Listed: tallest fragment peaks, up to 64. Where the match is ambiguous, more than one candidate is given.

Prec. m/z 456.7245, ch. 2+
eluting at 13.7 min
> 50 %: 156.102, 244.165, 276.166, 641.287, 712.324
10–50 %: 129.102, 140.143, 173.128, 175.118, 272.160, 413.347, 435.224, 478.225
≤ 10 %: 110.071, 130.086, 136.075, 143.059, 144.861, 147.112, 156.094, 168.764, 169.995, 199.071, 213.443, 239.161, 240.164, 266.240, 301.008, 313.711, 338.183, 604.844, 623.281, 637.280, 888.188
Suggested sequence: K(+72.02)AYSDTR 90%
Mods: lactylation on K1 | Bond coverage: 5 of 6 | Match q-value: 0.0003 | Observed mass: 911.434 Da
Fragment annotation: 175.118 y1 | 276.166 y2 | 478.225 y4 | 641.287 y5 | 712.324 y6 | 272.160 b2 | 435.224 b3 | 637.280 b5 | 623.281 y5-H2O | 173.128 a1 | 244.165 a2 | 136.075 imm(Y)

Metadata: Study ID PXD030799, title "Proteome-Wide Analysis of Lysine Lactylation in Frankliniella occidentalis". The sample is from Frankliniella sp. BIOUG14947-G11. Sample conditions: material: whole insect; extract: anti-lactyllysine immunoaffinity enrichment. The protease here was trypsin. Fragmentation by HCD; spectra measured on Q Exactive HF.